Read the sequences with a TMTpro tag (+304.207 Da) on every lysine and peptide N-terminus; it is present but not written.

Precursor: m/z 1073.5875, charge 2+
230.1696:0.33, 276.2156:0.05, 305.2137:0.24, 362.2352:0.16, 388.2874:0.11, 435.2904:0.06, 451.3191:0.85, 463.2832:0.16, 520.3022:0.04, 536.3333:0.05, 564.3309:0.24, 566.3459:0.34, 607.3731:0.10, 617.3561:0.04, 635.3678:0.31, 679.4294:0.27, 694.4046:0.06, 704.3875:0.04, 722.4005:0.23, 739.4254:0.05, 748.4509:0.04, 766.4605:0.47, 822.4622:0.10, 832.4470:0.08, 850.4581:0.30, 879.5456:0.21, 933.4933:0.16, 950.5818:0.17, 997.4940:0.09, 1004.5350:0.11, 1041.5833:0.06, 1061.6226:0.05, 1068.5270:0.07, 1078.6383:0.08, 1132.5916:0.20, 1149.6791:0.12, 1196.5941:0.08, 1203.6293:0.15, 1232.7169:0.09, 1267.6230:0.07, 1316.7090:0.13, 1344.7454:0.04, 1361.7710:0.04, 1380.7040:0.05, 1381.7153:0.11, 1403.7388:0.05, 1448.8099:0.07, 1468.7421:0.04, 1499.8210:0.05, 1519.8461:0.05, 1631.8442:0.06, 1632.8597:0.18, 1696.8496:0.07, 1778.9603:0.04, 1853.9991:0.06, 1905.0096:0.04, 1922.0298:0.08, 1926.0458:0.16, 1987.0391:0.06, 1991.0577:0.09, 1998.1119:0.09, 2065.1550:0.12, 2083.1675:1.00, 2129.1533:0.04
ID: GTTASQM[+15.9949]AQALSLDK
How sure: 99%
Modifications: oxidation on M7
Chemical formula: C78[13C]14H158N20[15N]4O31S
Theoretical neutral mass: 2145.1597 Da
Bonds covered: 14 of 14
Observed mass: 2145.160 Da
Ion assignments:
whole tag 305.2137
b1 362.2352
a2 435.2904
y1 451.3191
b2 463.2832
a3 536.3333
b3 564.3309
y2 566.3459
a4 607.3731
b4-18 617.3561
b4 635.3678
y3 679.4294
a5 694.4046
b5-18 704.3875
b5 722.4005
y4-18 748.4509
y4 766.4605
a6 822.4622
b6-18 832.4470
b6 850.4581
y5 879.5456
b7-64 933.4933
y6 950.5818
b7 997.4940
b8-64 1004.5350
p-64^2 1041.5833
y7-17 1061.6226
b8 1068.5270
y7 1078.6383
b9-64 1132.5916
y8 1149.6791
b9 1196.5941
b10-64 1203.6293
y9-64 1232.7169
b10 1267.6230
b11-64 1316.7090
b11 1380.7040
b12-64 1403.7388
b14-64 1631.8442

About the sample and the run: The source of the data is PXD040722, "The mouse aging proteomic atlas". Sample origin: Mus musculus. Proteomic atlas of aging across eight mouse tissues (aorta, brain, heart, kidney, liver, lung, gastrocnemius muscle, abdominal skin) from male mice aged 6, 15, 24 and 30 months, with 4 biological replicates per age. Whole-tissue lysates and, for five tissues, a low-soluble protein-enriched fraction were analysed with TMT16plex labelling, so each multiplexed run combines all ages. Experimental condition: strain: C57BL/6J; genotype: wild type; mixed in run: ages 6, 15, 24 and 30 months. Protease used: trypsin. These spectra were measured on Orbitrap Fusion Lumos.